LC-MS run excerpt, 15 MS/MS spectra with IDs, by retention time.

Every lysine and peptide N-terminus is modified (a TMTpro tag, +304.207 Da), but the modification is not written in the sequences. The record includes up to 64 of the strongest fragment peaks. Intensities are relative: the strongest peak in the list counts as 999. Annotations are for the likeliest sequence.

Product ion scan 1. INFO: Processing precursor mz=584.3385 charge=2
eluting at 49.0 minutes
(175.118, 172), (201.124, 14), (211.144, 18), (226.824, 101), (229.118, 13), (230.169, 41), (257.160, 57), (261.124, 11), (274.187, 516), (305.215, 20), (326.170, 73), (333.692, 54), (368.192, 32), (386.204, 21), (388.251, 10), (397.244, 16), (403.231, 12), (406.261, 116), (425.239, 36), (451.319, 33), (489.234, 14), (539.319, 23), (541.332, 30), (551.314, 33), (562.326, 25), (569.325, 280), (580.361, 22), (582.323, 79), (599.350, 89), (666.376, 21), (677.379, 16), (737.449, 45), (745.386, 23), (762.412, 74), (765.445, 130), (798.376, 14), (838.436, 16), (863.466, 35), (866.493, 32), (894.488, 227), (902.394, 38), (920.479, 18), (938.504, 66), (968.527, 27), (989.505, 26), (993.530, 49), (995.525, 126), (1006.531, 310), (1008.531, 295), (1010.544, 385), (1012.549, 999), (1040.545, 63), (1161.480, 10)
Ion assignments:
y1 175.118
y2 274.187
y3 403.231
y5 599.350
y6 762.412
b1 406.261
b2 569.325
b3 666.376
b4 765.445
b5 894.488
y2-NH3 257.160
y3-NH3 386.204
y5-NH3 582.323
y6-NH3 745.386
b2-H2O 551.314
a2 541.332
a4 737.449
a5 866.493
int. PVE 326.170
int. PVEV 425.239
int. YPVE 489.234
cleaved tag 305.215
Rank 1: TYPVEVR - firm
Chemical formula: C47[13C]7H87N11[15N]2O15
Cleavages seen: 6 of 6

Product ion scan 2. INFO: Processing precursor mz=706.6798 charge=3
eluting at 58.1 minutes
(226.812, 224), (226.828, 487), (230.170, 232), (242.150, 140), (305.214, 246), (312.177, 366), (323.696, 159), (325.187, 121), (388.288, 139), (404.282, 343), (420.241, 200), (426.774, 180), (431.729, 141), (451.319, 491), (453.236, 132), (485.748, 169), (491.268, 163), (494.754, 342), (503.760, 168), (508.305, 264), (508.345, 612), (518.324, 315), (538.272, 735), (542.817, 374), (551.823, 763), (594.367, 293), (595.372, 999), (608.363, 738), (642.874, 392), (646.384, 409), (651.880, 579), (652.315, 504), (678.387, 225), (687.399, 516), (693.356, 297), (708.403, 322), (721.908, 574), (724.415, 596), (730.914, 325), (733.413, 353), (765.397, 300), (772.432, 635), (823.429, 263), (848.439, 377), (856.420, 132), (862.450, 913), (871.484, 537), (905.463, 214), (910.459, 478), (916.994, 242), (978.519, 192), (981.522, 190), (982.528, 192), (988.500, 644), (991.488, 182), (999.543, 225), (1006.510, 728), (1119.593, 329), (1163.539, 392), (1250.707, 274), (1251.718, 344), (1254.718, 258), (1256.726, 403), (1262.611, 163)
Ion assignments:
y6 708.403
y7 823.429
y8 910.459
y11 1262.611
b3 693.356
b4 856.420
cleaved tag 305.214
Rank 1: MQEYTNHSDTTFALR - good
Chemical formula: C85[13C]7H141N23[15N]2O30S
Cleavages seen: 5 of 14
Looks chimeric with: DKYSISASTVGDEPLNPEHR/4 at m/z 706.62, with y2 312.177, y4 538.272, y5 652.315, y6 765.397, y7 862.450, y8 991.488, y10 1163.539

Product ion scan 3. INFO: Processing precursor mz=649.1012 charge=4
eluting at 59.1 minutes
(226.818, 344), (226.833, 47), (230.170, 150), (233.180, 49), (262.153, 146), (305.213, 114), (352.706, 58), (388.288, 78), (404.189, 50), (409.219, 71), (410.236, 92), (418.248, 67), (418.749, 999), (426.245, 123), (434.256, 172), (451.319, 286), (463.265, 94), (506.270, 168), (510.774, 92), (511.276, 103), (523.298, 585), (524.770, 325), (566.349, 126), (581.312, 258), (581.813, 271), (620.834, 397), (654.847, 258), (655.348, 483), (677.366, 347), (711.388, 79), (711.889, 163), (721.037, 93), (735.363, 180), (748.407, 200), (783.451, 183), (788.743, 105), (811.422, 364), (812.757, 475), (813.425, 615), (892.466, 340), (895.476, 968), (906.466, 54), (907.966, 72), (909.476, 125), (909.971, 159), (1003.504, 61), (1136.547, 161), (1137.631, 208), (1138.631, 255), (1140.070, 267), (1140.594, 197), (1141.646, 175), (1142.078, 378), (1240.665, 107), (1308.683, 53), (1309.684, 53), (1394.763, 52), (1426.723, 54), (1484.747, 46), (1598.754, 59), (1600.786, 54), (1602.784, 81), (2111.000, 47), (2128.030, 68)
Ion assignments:
y1 451.319
y2 566.349
y4 2+ 418.749
y8 1240.665
y8 2+ 620.834
y10 1426.723
b1 434.256
b3 735.363
b6 2+ 677.366
b8 2+ 748.407
y4-NH3 2+ 410.236
b9-NH3 2+ 813.425
cleaved tag 305.213
Rank 1: EWDKADAAFDNRDK - firm
Chemical formula: C96[13C]21H180N24[15N]6O35
Cleavages seen: 8 of 13
Looks chimeric with: RNETNELFIPPGPR/3 at m/z 648.69, with y4 426.245, y5 523.298, y7 783.451, b8 1308.683

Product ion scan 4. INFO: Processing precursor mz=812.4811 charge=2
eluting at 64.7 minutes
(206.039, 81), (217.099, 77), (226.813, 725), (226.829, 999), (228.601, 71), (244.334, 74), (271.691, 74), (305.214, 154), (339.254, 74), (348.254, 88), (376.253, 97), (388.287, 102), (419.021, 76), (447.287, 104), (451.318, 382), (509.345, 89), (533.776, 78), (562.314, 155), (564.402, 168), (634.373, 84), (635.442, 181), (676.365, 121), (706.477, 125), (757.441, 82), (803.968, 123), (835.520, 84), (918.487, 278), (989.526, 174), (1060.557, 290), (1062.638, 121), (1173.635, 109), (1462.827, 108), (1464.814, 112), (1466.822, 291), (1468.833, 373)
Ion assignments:
y1 451.318
y2 564.402
y3 635.442
y4 706.477
y5 835.520
y7 1062.638
b1 376.253
b2 447.287
b3 562.314
b4 676.365
b6 918.487
b7 989.526
b8 1060.557
b9 1173.635
a1 348.254
p-NH3 2+ 803.968
cleaved tag 305.214
Rank 1: AADNLEAAIK - firm
Chemical formula: C59[13C]14H124N14[15N]4O22
Cleavages seen: 9 of 9

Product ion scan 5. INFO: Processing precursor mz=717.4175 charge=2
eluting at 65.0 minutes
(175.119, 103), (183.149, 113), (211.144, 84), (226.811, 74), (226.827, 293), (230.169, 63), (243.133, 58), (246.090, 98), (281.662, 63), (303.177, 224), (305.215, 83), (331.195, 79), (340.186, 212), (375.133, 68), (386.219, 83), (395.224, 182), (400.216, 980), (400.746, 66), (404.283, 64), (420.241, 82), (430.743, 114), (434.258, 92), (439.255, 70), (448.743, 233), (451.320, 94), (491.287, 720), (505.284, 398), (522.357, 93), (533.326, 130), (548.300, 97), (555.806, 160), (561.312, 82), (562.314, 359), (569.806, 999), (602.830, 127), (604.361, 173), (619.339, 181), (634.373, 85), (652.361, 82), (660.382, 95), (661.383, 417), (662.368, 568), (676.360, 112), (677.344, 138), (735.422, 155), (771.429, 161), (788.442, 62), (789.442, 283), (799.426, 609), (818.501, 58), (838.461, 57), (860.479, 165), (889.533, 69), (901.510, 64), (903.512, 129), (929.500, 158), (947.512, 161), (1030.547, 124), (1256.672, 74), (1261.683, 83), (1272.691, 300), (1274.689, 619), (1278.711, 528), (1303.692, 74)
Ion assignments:
y1 175.119
y2 303.177
y8 901.510
y9 1030.547
b1 404.283
b2 533.326
b3 604.361
b5 818.501
b6 889.533
cleaved tag 305.215
Rank 1: VEAITAIEQR - good
Chemical formula: C56[13C]7H109N15[15N]2O20
Cleavages seen: 7 of 9

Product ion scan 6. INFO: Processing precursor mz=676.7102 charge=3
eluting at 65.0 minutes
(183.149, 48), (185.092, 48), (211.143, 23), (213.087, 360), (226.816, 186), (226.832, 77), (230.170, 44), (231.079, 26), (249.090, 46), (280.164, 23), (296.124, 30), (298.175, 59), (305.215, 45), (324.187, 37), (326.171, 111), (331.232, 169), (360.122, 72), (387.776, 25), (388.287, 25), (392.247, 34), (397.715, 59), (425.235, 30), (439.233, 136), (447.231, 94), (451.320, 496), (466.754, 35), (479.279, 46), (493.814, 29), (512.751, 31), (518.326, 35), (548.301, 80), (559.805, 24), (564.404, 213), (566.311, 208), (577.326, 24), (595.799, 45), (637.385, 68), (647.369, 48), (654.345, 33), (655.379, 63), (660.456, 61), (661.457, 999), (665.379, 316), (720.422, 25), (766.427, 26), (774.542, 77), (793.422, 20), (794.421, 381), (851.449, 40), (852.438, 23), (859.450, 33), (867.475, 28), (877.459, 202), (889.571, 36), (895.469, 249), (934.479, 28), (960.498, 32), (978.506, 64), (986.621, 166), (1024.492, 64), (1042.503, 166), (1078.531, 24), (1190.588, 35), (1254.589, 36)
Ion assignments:
y1 451.320
y2 564.404
y3 661.457
y3 2+ 331.232
y4 774.542
y4 2+ 387.776
y5 889.571
y6 986.621
y6 2+ 493.814
b1 392.247
b2 479.279
b3 566.311
b4 665.379
b5 794.421
b6 895.469
b7 1042.503
b9 1254.589
y11-H2O 2+ 766.427
b3-H2O 548.301
b4-H2O 647.369
b6-H2O 877.459
b7-CH4SO 978.506
b7-H2O 1024.492
b9-CH4SO 1190.588
a4 637.385
a6 867.475
p-CH4SO 3+ 655.379
int. LP-CO 183.149
int. PD-CO 185.092
int. LP 211.143
int. PD 213.087
int. TM(+15.99)-H2O 231.079
int. TM(+15.99) 249.090
int. PDL 326.171
int. M(+15.99)PD 360.122
cleaved tag 305.215
Rank 1: SSSVETM(+15.99)PDLPLK - firm
Chemical formula: C76[13C]14H152N16[15N]4O29S
Cleavages seen: 12 of 12

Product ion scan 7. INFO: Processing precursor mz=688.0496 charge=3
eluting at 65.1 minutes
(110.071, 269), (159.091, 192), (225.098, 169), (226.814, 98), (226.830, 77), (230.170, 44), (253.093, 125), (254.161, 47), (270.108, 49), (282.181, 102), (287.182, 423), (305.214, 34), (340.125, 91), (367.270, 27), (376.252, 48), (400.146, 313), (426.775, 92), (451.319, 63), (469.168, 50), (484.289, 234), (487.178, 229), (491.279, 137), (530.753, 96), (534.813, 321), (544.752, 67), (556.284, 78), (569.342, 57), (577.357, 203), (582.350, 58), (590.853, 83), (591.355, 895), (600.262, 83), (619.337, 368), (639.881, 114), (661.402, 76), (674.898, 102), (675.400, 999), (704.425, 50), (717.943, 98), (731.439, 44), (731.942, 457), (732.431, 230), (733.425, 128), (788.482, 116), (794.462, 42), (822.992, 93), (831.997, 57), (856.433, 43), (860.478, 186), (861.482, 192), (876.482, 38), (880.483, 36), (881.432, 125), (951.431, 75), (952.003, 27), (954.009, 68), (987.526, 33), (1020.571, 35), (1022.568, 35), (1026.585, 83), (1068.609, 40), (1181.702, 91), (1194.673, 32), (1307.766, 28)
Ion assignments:
y3 400.146
y4 487.178
y5 600.262
y8 881.432
b2 2+ 426.775
b3 2+ 484.289
b4 1068.609
b4 2+ 534.813
b5 1181.702
b5 2+ 591.355
b6 2+ 639.881
b7 2+ 675.400
b8 2+ 731.942
b9 2+ 788.482
b10 2+ 831.997
y4-H2O 469.168
b5-H2O 2+ 582.350
b10-H2O 2+ 822.992
int. SH 225.098
int. HD 253.093
int. IPA 282.181
int. SHD 340.125
Imm-H 110.071
cleaved tag 305.214
Rank 1: KDDTIPAIISHDE - firm
Chemical formula: C78[13C]14H150N18[15N]4O30
Cleavages seen: 9 of 12

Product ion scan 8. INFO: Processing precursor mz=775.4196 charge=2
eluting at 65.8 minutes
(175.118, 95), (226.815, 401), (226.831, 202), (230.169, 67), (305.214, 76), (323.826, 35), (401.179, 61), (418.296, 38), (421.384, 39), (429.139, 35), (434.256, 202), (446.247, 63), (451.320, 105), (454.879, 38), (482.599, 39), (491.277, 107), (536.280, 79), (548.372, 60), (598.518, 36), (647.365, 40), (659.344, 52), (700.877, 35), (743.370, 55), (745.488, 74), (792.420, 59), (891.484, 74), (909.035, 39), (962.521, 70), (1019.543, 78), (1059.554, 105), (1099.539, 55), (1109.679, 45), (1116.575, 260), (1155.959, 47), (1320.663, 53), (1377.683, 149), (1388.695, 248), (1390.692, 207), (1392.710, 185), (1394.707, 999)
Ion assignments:
y1 175.118
y6 659.344
y10 1059.554
y11 1116.575
b1 434.256
b2 491.277
b5 792.420
b6 891.484
b7 962.521
b8 1019.543
y3-NH3 401.179
y11-NH3 1099.539
cleaved tag 305.214
Rank 1: EGPFGVAGLNER - firm
Chemical formula: C62[13C]7H109N17[15N]2O21
Cleavages seen: 7 of 11

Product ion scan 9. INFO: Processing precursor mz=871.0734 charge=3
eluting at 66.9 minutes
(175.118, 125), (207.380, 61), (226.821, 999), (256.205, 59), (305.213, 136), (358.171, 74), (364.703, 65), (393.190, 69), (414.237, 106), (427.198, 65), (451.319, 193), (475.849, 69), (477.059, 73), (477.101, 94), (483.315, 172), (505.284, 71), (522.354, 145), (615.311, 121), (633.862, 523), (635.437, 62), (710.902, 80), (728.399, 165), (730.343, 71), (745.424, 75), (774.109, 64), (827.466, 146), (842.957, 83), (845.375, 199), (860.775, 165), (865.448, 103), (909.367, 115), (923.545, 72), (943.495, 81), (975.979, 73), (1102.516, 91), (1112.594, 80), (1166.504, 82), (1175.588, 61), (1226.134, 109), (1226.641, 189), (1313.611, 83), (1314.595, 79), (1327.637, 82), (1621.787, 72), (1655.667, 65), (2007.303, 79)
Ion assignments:
y1 175.118
y3 393.190
y9 909.367
y12 1166.504
b2 615.311
b3 728.399
b4 827.466
y8-CH4SO 730.343
y9-CH4SO 845.375
y12-CH4SO 1102.516
cleaved tag 305.213
Rank 1: YM(+15.99)LVDGQGNFGSIDGDSAAAM(+15.99)R - good
Chemical formula: C103[13C]7H172N28[15N]2O39S2
Cleavages seen: 7 of 21

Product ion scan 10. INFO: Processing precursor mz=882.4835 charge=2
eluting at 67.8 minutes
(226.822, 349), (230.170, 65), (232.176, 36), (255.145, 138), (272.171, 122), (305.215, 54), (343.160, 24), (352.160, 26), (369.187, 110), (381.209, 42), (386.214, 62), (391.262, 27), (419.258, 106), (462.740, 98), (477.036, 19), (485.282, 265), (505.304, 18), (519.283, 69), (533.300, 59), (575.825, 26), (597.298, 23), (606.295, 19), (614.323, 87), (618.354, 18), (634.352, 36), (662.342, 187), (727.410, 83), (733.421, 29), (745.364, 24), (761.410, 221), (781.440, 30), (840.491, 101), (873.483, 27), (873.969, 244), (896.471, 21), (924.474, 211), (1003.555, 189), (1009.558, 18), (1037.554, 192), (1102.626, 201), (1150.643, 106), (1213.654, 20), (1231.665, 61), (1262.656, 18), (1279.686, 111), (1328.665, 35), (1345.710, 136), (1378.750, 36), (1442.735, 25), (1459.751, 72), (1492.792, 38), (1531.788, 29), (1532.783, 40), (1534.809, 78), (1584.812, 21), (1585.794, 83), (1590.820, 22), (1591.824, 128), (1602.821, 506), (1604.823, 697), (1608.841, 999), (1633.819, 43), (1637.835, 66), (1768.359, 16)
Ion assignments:
y2 272.171
y3 386.214
y4 485.282
y5 614.323
y6 727.410
y7 840.491
y8 1003.555
y9 1102.626
y10 1231.665
y11 1345.710
b1 419.258
b2 533.300
b3 662.342
b4 761.410
b5 924.474
b6 1037.554
b7 1150.643
b8 1279.686
b9 1378.750
b10 1492.792
y2-NH3 255.145
y3-NH3 369.187
y5-NH3 597.298
y10-H2O 1213.654
b8-NH3 1262.656
a1 391.262
a2 505.304
a3 634.352
a6 1009.558
p-H2O 2+ 873.483
p-NH3 2+ 873.969
int. NEV 343.160
int. YLIE 519.283
cleaved tag 305.215
Rank 1: NNEVYLIEVNPR - firm
Chemical formula: C72[13C]7H127N19[15N]2O24
Cleavages seen: 10 of 11

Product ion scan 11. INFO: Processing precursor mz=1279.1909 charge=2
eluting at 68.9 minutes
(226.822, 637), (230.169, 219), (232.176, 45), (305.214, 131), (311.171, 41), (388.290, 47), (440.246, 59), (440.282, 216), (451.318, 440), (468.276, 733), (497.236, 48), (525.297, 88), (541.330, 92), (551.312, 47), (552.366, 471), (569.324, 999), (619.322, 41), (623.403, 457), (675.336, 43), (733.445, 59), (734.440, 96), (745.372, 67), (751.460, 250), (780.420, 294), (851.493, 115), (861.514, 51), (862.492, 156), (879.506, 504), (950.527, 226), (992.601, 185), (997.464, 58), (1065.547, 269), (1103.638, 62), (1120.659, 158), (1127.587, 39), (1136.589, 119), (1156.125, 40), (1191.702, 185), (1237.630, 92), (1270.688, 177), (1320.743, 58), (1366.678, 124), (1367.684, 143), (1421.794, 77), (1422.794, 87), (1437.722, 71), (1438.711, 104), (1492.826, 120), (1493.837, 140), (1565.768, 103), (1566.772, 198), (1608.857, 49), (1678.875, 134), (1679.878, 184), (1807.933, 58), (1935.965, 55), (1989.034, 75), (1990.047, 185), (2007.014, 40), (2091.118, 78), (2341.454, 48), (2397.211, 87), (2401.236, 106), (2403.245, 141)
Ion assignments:
y1 451.318
y2 552.366
y3 623.403
y4 751.460
y6 992.601
y7 1120.659
y8 1191.702
y9 1320.743
y10 1421.794
y11 1492.826
y16 1989.034
b1 468.276
b2 569.324
b4 780.420
b6 950.527
b7 1065.547
b8 1136.589
b9 1237.630
b10 1366.678
b11 1437.722
b12 1565.768
b13 1678.875
y4-H2O 733.445
y4-NH3 734.440
y5-H2O 861.514
y5-NH3 862.492
y7-NH3 1103.638
b2-H2O 551.312
a1 440.282
a2 541.330
p-NH3 2+ 1270.688
int. PNV 311.171
int. PNVAD 497.236
cleaved tag 305.214
b10 isotope 1367.684
y10 isotope 1422.794
y11 isotope 1493.837
b13 isotope 1679.878
Rank 1: YTPNVADATEAQIQQATK - firm
Chemical formula: C99[13C]14H183N25[15N]4O37
Cleavages seen: 15 of 17

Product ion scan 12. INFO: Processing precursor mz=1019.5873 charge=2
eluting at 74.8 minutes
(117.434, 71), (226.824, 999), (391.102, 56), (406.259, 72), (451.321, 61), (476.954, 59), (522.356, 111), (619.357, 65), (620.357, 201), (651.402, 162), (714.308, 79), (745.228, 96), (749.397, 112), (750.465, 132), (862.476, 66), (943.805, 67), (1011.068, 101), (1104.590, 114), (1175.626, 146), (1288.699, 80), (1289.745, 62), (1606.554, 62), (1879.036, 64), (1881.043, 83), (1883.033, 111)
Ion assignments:
y1 451.321
y2 522.356
y3 651.402
y4 750.465
b1 406.259
b3 620.357
b4 749.397
b5 862.476
b7 1104.590
b8 1175.626
b9 1288.699
p-NH3 2+ 1011.068
Rank 1: TVDELNQALVEAK - firm
Chemical formula: C77[13C]14H154N18[15N]4O29
Cleavages seen: 10 of 12

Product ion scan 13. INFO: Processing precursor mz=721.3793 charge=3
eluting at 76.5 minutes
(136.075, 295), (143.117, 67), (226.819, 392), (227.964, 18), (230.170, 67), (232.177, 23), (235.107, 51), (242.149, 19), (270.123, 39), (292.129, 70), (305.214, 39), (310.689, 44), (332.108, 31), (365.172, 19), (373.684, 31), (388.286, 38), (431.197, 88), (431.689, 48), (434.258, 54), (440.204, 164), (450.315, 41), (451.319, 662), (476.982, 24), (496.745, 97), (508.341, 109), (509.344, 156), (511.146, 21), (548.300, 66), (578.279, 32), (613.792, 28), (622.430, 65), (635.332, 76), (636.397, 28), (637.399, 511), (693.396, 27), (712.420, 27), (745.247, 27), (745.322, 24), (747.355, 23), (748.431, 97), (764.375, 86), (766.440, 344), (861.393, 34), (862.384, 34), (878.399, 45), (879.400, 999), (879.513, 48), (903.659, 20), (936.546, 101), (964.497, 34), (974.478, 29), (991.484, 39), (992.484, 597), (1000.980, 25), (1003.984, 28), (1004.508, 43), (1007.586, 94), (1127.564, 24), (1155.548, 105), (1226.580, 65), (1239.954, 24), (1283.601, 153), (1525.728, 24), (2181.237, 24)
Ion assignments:
y1 451.319
y2 637.399
y3 766.440
y5 936.546
y6 1007.586
b1 434.258
b2 548.300
b3 635.332
b4 764.375
b5 879.400
b6 992.484
b7 1155.548
b8 1226.580
b9 1283.601
b11 1525.728
y2-NH3 2+ 310.689
y3-H2O 748.431
b5-H2O 861.393
b6-H2O 974.478
int. YA 235.107
int. AGI 242.149
int. YAG 292.129
int. SED 332.108
Imm-Y 136.075
cleaved tag 305.214
Rank 1: ENSEDIYAGIEWK - firm
Chemical formula: C85[13C]14H150N18[15N]4O31
Cleavages seen: 12 of 12

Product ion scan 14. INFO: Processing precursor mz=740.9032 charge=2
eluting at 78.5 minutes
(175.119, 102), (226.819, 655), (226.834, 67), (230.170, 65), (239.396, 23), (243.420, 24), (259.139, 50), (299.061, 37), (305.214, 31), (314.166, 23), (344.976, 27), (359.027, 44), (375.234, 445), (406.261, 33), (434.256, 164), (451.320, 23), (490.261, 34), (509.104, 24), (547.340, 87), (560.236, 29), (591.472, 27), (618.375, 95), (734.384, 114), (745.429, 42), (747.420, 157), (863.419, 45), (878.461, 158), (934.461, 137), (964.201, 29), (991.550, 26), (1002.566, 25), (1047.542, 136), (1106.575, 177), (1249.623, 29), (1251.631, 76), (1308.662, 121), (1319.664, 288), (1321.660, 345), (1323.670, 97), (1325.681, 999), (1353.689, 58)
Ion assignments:
y1 175.119
y3 375.234
y4 490.261
y6 734.384
y7 863.419
y8 934.461
y9 1047.542
b1 434.256
b2 547.340
b3 618.375
b4 747.420
b5 878.461
b6 991.550
b7 1106.575
y2-NH3 259.139
a1 406.261
cleaved tag 305.214
Rank 1: EIAEMLDVTR - firm
Chemical formula: C57[13C]7H110N14[15N]2O21S
Cleavages seen: 8 of 9

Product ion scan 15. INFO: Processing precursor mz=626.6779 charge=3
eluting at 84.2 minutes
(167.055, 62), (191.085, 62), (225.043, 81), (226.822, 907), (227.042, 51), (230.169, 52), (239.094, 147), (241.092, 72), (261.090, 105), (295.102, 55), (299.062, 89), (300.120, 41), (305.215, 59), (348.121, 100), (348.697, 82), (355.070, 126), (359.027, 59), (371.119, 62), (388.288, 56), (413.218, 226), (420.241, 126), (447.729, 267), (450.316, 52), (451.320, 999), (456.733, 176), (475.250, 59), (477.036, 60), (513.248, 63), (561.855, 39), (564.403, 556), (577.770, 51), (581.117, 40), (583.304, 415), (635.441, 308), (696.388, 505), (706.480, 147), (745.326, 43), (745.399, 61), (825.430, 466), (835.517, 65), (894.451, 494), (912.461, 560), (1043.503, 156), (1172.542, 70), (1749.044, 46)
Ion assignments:
y1 451.320
y2 564.403
y3 635.441
y4 706.480
y5 835.517
b1 420.241
b2 583.304
b3 696.388
b4 825.430
b5 912.461
b6 1043.503
b7 1172.542
b5-H2O 894.451
int. ME 261.090
int. ESM 348.121
cleaved tag 305.215
Rank 1: DYIESMEAALK - firm
Chemical formula: C71[13C]14H138N14[15N]4O26S
Cleavages seen: 10 of 10

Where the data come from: The protein sample was treated with trypsin for digestion. Mass spectrometer used: Orbitrap Fusion Lumos.